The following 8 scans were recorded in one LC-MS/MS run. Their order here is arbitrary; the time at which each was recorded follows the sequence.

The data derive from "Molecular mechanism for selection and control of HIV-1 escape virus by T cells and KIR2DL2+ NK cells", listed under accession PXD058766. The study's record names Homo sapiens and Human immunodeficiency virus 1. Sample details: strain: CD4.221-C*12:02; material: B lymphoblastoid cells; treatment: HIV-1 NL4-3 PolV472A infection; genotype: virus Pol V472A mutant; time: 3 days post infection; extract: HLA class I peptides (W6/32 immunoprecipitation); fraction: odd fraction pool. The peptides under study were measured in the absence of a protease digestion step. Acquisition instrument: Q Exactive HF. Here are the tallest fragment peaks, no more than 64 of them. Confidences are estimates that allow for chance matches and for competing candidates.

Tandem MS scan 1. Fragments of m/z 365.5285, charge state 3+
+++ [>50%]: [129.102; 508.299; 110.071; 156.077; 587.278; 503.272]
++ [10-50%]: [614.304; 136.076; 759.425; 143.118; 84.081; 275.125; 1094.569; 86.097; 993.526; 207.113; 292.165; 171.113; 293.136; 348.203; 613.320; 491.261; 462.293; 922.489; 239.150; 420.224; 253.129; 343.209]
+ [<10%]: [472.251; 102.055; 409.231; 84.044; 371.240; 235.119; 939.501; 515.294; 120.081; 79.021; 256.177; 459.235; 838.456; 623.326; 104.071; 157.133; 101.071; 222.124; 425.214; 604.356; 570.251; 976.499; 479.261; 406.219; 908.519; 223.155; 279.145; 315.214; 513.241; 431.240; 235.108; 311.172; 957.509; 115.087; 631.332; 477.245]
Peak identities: 156.077 is y1 +H, 253.129 is y2 +P, 409.231 is y3 +R, 508.299 is y4 +V, 623.326 is y5 +D, 343.209 is b3 +RSV, 472.251 is b4 +E, 587.278 is b5 +D, 939.501 is b8 +VRP, 235.119 is y2-H2O, 570.251 is b5-NH3, 315.214 is a3, 1094.569 is parent, 84.044 is imm(E-H2O), 102.055 is imm(E), 110.071 is imm(H)
Sequences that fit:
1. RSVEDVRPH (confidence 0.95)
Probably co-isolated: VAYKQPIHH (3+), giving 171.113 is b2, 293.136 is y2, 406.219 is y3, 503.272 is y4, 631.332 is y5, 759.425 is y6, 922.489 is y7, 993.526 is y8
RT (min): 26.4

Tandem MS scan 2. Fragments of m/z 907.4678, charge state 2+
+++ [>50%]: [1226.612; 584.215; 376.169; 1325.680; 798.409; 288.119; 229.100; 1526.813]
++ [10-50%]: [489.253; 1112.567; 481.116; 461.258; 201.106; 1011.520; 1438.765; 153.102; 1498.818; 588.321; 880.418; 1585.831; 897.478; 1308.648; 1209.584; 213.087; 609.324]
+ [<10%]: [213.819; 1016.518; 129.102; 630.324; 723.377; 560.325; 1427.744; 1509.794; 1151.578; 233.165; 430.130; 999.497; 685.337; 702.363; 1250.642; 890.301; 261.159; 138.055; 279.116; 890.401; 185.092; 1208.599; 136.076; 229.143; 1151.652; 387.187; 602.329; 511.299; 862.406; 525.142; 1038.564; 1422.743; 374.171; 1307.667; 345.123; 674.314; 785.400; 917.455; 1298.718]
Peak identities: 288.119 is y3 +PDG, 387.187 is y4 +V, 798.409 is y8, 897.478 is y9 +V, 1011.520 is y10 +N, 1112.567 is y11 +T, 1226.612 is y12 +N, 1325.680 is y13 +V, 1438.765 is y14 +I, 1585.831 is y15 +F, 229.100 is b2 +PM, 376.169 is b3 +F, 489.253 is b4 +I, 588.321 is b5 +V, 702.363 is b6 +N, 917.455 is b8 +TN, 1016.518 is b9 +V, 1427.744 is b13, 1526.813 is b14 +V, 1208.599 is y12-H2O, 1209.584 is y12-NH3, 1307.667 is y13-H2O, 1308.648 is y13-NH3, 685.337 is b6-NH3, 785.400 is b7-H2O, 999.497 is b9-NH3, 1509.794 is b14-NH3, 201.106 is a2, 461.258 is a4, 560.325 is a5, 1498.818 is a14, 185.092 is int. PD-CO, 213.087 is int. PD, 233.165 is int. FI-CO, 261.159 is int. FI, 279.116 is int. MF, 511.299 is int. PRASV
Sequences that fit:
1. PMFIVNTNVPRASVPDG (confidence 0.99)
RT (min): 62.3

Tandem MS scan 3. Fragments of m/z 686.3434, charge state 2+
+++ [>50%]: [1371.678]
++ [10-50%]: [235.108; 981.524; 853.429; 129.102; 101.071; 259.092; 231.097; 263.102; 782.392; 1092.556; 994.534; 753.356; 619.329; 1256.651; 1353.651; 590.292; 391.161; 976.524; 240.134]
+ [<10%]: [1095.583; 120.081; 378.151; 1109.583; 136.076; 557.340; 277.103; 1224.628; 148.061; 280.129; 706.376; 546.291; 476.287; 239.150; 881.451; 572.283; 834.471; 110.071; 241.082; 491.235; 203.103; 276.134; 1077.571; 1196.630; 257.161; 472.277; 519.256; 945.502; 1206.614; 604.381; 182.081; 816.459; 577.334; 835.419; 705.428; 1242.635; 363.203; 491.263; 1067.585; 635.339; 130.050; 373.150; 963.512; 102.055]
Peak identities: 148.061 is y1 +E, 277.103 is y2 +E, 378.151 is y3 +T, 491.235 is y4 +L, 619.329 is y5 +K, 782.392 is y6 +Y, 853.429 is y7 +A, 981.524 is y8 +K, 491.263 is y8^2, 1109.583 is y9 +Q, 1256.651 is y10 +F, 263.102 is b2 +DF, 391.161 is b3 +Q, 519.256 is b4 +K, 590.292 is b5 +A, 753.356 is b6 +Y, 881.451 is b7 +K, 994.534 is b8 +L, 1095.583 is b9 +T, 1224.628 is b10 +E, 130.050 is y1-H2O, 259.092 is y2-H2O, 835.419 is y7-H2O, 963.512 is y8-H2O, 1092.556 is y9-NH3, 546.291 is y9-H2O^2, 373.150 is b3-H2O, 572.283 is b5-H2O, 976.524 is b8-H2O, 1077.571 is b9-H2O, 1206.614 is b10-H2O, 235.108 is a2, 1067.585 is a9, 1196.630 is a10, 1371.678 is parent, 203.103 is int. TE-CO, 231.097 is int. TE, 257.161 is int. QK, 276.134 is int. FQ, 363.203 is int. KAY, 472.277 is int. KLTE, 476.287 is int. AYKL, 101.071 is imm(Q), 102.055 is imm(E), 120.081 is imm(F), 136.076 is imm(Y)
Sequences that fit:
1. DFQKAYKLTEE (confidence 0.99)
RT (min): 44.5

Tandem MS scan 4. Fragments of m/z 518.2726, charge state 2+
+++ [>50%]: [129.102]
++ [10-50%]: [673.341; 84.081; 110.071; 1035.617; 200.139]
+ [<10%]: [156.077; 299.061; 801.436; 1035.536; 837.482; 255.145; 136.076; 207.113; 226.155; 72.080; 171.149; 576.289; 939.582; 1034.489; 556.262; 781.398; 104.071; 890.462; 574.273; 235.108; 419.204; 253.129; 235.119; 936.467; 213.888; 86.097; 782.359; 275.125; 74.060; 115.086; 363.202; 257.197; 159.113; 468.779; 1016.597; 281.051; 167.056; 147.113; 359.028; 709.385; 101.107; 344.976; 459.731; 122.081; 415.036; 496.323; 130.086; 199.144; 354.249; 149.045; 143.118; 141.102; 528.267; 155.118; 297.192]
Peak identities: 255.145 is y2 +HV, 576.289 is y5 +PSH, 673.341 is y6 +P, 801.436 is y7 +K, 235.108 is b2 +YA, 363.202 is b3 +K, 781.398 is b7, 459.731 is b8^2 +H, 207.113 is a2, 1035.536 is parent, 297.192 is int. AKP, 419.204 is int. PPSH, 556.262 is int. PPSHH, 72.080 is imm(V), 84.081 is imm(K-NH3), 101.107 is imm(K), 110.071 is imm(H), 136.076 is imm(Y)
Sequences that fit:
1. YAKPPSHHV (confidence 0.99)
RT (min): 20.7

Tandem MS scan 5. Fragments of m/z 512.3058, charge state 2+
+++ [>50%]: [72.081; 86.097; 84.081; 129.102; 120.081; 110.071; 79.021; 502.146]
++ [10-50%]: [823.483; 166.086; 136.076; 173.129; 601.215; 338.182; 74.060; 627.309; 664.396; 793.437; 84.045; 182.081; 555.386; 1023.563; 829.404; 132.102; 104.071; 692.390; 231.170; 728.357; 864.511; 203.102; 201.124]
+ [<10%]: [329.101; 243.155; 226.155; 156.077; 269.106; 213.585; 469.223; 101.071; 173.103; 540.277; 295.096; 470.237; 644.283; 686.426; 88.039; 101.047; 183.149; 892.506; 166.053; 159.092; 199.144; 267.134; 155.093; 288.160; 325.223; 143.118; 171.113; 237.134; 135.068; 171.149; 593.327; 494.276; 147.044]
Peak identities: 132.102 is y1 +L, 231.170 is y2 +V, 555.386 is y5 +PKV, 686.426 is y6 +M, 823.483 is y7 +H, 201.124 is b2 +TV, 338.182 is b3 +H, 469.223 is b4 +M, 793.437 is b7 +PKV, 892.506 is b8 +V, 74.060 is a1, 173.129 is a2, 864.511 is a8, 325.223 is int. PKV, 72.081 is imm(V), 84.081 is imm(K-NH3), 86.097 is imm(L/I), 110.071 is imm(H)
Sequences that fit:
1. TVHMPKVVL (confidence 0.99)
RT (min): 47.0

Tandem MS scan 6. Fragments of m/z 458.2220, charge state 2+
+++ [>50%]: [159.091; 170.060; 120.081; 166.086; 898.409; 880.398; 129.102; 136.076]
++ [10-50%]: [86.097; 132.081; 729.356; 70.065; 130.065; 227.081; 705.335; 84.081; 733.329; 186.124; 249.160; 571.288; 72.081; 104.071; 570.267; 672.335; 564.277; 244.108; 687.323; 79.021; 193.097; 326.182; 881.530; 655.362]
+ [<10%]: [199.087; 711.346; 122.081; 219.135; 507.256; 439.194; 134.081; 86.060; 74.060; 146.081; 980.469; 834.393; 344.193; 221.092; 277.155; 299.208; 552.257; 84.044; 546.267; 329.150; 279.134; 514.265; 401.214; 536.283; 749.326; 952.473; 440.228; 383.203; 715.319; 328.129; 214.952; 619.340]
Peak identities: 166.086 is y1 +F, 329.150 is y2 +Y, 514.265 is y4 +KG, 571.288 is y5 +G, 672.335 is y6 +T, 729.356 is y7 +G, 244.108 is b2 +WG, 711.346 is y7-H2O, 570.267 is b6-NH3, 733.329 is b7-NH3, 344.193 is int. GTGK, 74.060 is imm(T), 84.081 is imm(K-NH3), 120.081 is imm(F), 136.076 is imm(Y), 159.091 is imm(W)
Sequences that fit:
1. WGTGKGYF (confidence 0.99)
RT (min): 50.5

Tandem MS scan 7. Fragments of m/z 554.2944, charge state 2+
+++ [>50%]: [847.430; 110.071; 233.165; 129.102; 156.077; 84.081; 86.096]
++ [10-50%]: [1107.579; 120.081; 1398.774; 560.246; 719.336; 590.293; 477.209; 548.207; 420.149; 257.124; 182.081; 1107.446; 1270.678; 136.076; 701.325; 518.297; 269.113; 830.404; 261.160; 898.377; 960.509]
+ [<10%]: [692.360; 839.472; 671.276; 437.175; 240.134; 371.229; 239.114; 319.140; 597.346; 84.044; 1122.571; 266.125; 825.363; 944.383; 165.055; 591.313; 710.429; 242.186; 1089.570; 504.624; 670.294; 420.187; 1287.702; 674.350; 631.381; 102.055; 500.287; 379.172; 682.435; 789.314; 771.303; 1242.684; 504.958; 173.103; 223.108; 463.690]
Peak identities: 156.077 is y1 +H, 257.124 is y2 +T, 420.187 is y3 +Y, 477.209 is y4 +G, 590.293 is y5 +I, 719.336 is y6 +E, 847.430 is y7 +K, 960.509 is y8 +I, 261.160 is b2 +FI, 518.297 is b4 +KE, 631.381 is b5 +I, 239.114 is y2-H2O, 701.325 is y6-H2O, 830.404 is y7-NH3, 500.287 is b4-H2O, 233.165 is a2, 1107.579 is parent, 242.186 is int. IK, 371.229 is int. IKE, 84.044 is imm(E-H2O), 84.081 is imm(K-NH3), 86.096 is imm(L/I), 102.055 is imm(E), 110.071 is imm(H), 120.081 is imm(F), 136.076 is imm(Y)
Sequences that fit:
1. FIKEIGYTH (confidence 0.99)
RT (min): 39.5

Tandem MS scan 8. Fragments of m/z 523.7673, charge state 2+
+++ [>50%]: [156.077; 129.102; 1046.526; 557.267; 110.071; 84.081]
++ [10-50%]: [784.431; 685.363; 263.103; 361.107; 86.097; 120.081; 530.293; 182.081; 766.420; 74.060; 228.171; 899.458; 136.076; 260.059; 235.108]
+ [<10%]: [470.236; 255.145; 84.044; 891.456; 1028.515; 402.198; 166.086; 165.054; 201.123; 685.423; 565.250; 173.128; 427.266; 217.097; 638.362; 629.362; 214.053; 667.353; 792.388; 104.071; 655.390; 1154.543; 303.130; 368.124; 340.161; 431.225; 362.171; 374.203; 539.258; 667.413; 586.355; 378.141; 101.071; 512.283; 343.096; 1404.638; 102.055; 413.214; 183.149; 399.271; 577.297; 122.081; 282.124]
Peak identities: 156.077 is y1 +H, 255.145 is y2 +V, 413.214 is y4 +SA, 470.236 is y5 +G, 557.267 is y6 +S, 685.363 is y7 +K, 784.431 is y8 +V, 899.458 is y9 +D, 263.103 is b2 +FD, 362.171 is b3 +V, 577.297 is b5 +KS, 792.388 is b8 +GSA, 891.456 is b9 +V, 539.258 is y6-H2O, 667.353 is y7-H2O, 766.420 is y8-H2O, 235.108 is a2, 1046.526 is parent, 228.171 is int. VK, 303.130 is int. SGSA, 84.081 is imm(K-NH3), 110.071 is imm(H), 120.081 is imm(F)
Sequences that fit:
1. FDVKSGSAVH (confidence 0.99)
RT (min): 39.6